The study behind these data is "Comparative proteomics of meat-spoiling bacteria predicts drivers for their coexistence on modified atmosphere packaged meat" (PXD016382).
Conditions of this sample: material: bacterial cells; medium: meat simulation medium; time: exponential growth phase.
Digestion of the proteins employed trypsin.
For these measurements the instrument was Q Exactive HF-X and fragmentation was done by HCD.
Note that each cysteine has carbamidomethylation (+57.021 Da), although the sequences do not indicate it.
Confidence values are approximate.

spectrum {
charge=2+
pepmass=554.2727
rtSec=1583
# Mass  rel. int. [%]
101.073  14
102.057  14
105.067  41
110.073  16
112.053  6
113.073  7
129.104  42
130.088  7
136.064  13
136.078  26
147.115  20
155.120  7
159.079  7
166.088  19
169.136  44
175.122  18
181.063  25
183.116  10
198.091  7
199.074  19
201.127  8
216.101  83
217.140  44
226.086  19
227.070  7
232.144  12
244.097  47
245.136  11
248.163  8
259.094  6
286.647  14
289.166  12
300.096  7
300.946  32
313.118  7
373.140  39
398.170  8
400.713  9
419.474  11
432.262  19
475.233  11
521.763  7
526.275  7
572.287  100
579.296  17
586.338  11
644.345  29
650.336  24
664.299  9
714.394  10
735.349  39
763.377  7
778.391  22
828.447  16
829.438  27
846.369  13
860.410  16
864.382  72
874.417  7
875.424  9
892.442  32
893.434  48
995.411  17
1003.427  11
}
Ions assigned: immonium Q (101.073) | y1 (175.122) | b2-H2O (198.091) | b2-NH3 (199.074) | b2 (216.101) | y2 (232.144) | b3-NH3 (313.118) | y4 (432.262) | y5 (579.296) | y6-CH4SO (586.338) | y6 (650.336) | y8-CH4SO (714.394) | y8 (778.391) | y9-CH4SO (828.447) | y9-H2O (874.417) | y9-NH3 (875.424) | y9 (892.442)
Matches:
1) SQNGAAM[+15.9949]SIGR (99%)
Mods: oxidation on M7
Matched intensity: 25%
Observed mass: 1106.531 Da